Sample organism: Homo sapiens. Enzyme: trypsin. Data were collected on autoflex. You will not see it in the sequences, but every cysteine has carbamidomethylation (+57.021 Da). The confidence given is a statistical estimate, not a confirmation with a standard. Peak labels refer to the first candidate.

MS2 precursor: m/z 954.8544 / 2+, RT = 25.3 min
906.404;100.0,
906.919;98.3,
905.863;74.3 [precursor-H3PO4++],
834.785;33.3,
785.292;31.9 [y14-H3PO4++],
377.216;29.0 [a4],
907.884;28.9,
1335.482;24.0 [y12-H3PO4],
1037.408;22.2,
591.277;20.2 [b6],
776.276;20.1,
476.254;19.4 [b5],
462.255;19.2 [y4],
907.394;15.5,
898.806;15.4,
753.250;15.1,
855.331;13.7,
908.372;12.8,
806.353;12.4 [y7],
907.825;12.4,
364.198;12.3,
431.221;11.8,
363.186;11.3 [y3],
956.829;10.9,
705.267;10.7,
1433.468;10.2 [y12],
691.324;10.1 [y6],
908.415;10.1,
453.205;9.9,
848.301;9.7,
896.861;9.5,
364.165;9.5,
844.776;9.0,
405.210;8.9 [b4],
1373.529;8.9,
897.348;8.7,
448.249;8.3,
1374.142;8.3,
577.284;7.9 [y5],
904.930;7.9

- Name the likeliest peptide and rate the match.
  LGAYADS[Phospho]DDDDNDVSEK
Confidence in the match: 99%
Also possible: nothing close

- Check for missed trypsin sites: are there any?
  There are none.

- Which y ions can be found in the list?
  y3, y4, y5, y6, y7 and y12.

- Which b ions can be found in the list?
  b4, b5 and b6.

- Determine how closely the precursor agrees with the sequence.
  Computed m/z 954.8546, giving -0.2 ppm error.